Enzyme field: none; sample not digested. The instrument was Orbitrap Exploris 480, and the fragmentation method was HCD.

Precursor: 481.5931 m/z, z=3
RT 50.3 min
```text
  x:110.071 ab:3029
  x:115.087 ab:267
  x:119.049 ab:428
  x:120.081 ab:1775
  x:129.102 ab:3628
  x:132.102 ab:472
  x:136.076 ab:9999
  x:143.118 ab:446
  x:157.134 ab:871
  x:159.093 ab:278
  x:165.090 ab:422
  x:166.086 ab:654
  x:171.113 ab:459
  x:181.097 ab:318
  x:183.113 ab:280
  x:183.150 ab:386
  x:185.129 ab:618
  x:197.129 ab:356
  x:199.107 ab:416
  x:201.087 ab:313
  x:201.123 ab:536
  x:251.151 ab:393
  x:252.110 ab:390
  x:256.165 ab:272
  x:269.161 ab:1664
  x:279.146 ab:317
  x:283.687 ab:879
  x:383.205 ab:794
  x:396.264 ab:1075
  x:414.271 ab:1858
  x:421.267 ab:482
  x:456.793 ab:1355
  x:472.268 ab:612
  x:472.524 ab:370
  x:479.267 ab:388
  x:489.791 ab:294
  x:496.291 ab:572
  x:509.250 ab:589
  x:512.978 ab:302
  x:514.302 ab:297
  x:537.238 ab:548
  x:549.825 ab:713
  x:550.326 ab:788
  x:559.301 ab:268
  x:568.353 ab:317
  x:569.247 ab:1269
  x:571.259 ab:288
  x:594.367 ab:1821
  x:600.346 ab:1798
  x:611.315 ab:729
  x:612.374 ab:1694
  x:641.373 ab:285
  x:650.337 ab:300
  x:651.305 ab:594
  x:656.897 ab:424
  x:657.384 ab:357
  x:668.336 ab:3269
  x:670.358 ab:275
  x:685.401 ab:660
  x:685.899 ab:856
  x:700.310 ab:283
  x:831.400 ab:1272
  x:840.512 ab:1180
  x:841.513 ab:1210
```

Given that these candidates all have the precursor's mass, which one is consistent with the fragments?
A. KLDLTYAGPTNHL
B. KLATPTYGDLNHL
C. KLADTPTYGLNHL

Option: B; peptide: KLATPTYGDLNHL. Series b and y, matched ions: 3 for A, 10 for B and 4 for C.

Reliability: 0.99
Fragment matches: {"136.076": "immonium Y", "668.336": "y6+", "110.071": "immonium H", "414.271": "b4+", "594.367": "b6-H2O+", "612.374": "b6+", "269.161": "y2+", "831.400": "y7+", "396.264": "b4-H2O+", "157.134": "internal LA-CO", "383.205": "y3+", "611.315": "y5+", "185.129": "internal LA", "651.305": "y6-NH3+", "496.291": "y4+", "132.102": "y1+", "171.113": "internal TP-CO", "199.107": "internal TP", "251.151": "y2-H2O+", "252.110": "internal NH", "479.267": "y4-NH3+", "181.097": "internal TP-H2O", "256.165": "b5++"}